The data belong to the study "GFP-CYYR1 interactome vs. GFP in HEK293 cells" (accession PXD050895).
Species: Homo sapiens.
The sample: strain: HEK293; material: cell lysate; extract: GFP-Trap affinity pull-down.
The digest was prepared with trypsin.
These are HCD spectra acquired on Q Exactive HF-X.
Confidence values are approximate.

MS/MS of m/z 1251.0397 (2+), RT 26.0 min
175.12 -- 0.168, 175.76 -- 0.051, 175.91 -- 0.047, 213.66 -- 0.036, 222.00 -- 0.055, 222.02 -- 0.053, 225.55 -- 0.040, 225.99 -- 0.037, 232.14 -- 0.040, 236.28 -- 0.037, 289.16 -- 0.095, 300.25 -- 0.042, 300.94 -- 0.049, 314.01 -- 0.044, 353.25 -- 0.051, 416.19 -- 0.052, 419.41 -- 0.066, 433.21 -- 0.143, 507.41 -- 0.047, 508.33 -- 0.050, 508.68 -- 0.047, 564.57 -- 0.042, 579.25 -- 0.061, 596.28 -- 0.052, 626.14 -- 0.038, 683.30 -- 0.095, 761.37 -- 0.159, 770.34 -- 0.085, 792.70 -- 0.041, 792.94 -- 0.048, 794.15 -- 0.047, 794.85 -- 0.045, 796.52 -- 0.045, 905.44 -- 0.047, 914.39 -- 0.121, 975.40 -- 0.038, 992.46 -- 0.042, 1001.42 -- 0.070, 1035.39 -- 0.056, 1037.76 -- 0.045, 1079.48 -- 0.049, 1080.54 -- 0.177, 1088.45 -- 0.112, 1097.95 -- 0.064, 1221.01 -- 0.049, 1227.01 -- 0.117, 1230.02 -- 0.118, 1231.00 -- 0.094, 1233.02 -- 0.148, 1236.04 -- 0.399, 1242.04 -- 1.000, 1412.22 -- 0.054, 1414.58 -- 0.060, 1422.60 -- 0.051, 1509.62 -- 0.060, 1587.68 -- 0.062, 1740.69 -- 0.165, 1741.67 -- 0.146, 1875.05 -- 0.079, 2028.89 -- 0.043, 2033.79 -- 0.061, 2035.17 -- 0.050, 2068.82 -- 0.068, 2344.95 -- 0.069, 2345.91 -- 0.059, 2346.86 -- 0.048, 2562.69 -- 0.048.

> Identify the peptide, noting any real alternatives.
AAFGGSGGRGSSSGGGYSSGSSSYGSGGR 99%

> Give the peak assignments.
175.12,y1
232.14,y2
289.16,y3
416.19,y5-17
433.21,y5
579.25,y6-17
596.28,y6
683.30,y7
761.37,b9
770.34,y8
905.44,b11
914.39,y10
992.46,b12
1001.42,y11
1079.48,b13
1088.45,y12
1097.95,b26-18(2+)
1242.04,p-18(2+)
1422.60,y16
1509.62,y17
1587.68,b19
1740.69,y20
2068.82,b24

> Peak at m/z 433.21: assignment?
That's y5 at m/z 433.21, in other words the last 5 residues (GSGGR), charge 1+.

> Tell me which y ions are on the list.
y1, y2, y3, y5, y6, y7, y8, y10, y11, y12, y16, y17 and y20.